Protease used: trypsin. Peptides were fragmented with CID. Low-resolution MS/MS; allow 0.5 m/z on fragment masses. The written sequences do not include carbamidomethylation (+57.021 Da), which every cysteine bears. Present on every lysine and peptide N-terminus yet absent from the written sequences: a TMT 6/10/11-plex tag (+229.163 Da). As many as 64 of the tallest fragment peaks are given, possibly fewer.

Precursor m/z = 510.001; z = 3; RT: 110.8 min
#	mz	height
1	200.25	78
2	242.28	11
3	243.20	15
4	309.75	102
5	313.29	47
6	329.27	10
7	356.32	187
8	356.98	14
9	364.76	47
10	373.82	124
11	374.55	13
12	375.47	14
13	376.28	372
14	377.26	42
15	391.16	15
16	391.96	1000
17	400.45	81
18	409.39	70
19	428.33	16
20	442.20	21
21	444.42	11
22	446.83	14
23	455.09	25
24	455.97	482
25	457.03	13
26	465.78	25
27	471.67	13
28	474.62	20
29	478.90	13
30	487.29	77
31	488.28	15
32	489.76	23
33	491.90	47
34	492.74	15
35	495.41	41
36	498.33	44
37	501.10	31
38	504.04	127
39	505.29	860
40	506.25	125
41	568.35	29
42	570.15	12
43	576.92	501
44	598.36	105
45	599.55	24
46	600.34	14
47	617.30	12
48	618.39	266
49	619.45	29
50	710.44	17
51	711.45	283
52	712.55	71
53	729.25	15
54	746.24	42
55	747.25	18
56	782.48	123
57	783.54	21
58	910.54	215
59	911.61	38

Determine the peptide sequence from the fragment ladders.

The precursor at m/z 510.001 with charge 3+ has a neutral mass of 1526.981 Da.

y series, C-terminal residue first, counted from water plus a proton (19.018):
y1 376.28: +357.26 = K(+229.16)
y2 505.29: +129.01 = E
y3 618.39: +113.10 = L/I
Subtracting the last y ion from MH+: 909.60 = an open gap

From a start of one proton (1.007), the b ions read from the N-terminal end:
b ion 598.36: +597.35 = an open gap
b ion 711.45: +113.09 = L/I
b ion 782.48: +71.03 = A
b ion 910.54: +128.06 = Q
How far from the last b ion to MH+ minus water? 599.44 = an open gap

These singly charged ions give only part of the sequence: [597.35 Da]LAQLEK. I and L are not distinguished.

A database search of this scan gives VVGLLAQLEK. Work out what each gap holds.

597.35: [TMT6plex]-VVGL, 597.405 by calculation
Calculated mass 1526.980 Da; observed 1526.981 Da.

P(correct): 99%
Fragment assignments: 309.75 is y3 2+, 356.32 is b5 2+, 373.82 is y4 2+, 376.28 is y1, 377.26 is y1 iso1, 391.96 is b6 2+, 409.39 is y5 2+, 455.97 is b7 2+, 465.78 is y6 2+, 487.29 is y2-H2O, 488.28 is y2-H2O iso1, 504.04 is precursor-H2O 3+, 505.29 is y2, 506.25 is y2 iso1, 576.92 is b9 2+, 598.36 is b4, 599.55 is b4 iso1, 618.39 is y3, 619.45 is y3 iso1, 711.45 is b5, 712.55 is b5 iso1, 782.48 is b6, 783.54 is b6 iso1, 910.54 is b7, 911.61 is b7 iso1